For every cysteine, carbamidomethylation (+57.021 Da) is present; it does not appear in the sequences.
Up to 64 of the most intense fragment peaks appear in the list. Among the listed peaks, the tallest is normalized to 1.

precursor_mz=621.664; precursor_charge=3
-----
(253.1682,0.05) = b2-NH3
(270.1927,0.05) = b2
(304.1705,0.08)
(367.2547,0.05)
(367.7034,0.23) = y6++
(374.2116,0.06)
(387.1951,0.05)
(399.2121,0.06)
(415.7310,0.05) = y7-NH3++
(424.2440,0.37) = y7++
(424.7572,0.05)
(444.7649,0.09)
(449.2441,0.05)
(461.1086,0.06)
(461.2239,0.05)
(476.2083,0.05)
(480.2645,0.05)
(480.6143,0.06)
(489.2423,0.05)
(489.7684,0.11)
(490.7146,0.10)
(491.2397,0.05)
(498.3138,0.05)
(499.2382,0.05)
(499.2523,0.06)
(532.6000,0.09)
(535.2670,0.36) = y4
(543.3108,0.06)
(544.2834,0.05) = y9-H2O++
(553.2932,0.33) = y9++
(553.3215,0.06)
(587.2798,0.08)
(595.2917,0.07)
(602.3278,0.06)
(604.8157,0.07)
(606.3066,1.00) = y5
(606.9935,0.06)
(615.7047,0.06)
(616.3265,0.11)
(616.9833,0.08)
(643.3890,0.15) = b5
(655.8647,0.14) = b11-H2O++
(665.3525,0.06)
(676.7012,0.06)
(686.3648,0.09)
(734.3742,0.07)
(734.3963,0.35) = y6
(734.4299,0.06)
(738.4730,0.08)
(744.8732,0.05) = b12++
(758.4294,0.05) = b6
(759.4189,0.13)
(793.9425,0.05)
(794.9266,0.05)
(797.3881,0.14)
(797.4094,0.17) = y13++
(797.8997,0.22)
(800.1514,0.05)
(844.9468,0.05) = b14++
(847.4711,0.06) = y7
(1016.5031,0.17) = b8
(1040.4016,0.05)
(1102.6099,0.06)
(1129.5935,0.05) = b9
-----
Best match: LRPIYDEELKACVTR 99%
Modified residues: only the fixed ones | Cleavages seen: 9 of 14 | Observed mass: 1861.970 Da | Order not shown by the fragments: L1-R2, P3-Y5, V13-T14

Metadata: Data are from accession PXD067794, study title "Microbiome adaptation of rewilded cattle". The biological material was derived from Bos taurus. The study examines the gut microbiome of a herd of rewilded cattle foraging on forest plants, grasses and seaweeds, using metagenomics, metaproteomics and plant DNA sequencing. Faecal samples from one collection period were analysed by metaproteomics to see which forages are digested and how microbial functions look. The sample: material: feces; setting: rewilded free-ranging herd, forest and coastal foraging; extract: microbial cell protein, in-gel tryptic digest. enzyme=trypsin. Instrument of acquisition: timsTOF Pro.